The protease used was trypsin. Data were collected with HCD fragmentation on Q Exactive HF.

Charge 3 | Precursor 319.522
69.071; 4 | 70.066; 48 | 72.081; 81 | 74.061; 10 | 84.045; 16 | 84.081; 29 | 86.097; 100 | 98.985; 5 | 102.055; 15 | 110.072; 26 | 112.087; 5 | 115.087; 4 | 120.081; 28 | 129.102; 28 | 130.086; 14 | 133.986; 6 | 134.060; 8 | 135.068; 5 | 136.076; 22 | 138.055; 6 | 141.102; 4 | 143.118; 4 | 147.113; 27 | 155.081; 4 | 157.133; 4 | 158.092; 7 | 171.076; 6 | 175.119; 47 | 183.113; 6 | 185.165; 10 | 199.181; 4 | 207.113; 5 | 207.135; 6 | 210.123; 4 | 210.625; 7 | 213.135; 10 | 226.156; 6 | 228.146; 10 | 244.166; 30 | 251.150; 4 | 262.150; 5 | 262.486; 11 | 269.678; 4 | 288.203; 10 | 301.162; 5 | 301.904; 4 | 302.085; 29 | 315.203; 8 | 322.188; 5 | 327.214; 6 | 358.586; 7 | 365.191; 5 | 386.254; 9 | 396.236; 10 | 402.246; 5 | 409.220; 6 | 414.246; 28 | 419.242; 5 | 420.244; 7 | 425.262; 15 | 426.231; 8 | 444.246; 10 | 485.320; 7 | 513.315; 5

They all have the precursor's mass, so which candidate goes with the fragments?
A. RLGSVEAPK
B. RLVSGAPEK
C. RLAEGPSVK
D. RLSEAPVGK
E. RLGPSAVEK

A.

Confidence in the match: very high
Annotated peaks: 86.10 = imm. L/I, 72.08 = imm. V, 70.07 = imm. P, 244.17 = y2, 84.08 = imm. K-NH3, 129.10 = y1-H2O, 414.25 = b4, 147.11 = y1, 84.05 = imm. E-H2O, 102.06 = imm. E, 130.09 = y1-NH3, 74.06 = y1++, 396.24 = b4-H2O, 444.25 = y4, 386.25 = a4, 426.23 = y4-H2O, 315.20 = y3, 485.32 = a5, 327.21 = b3, 226.16 = y2-H2O, 112.09 = imm. R-NH3, 513.32 = b5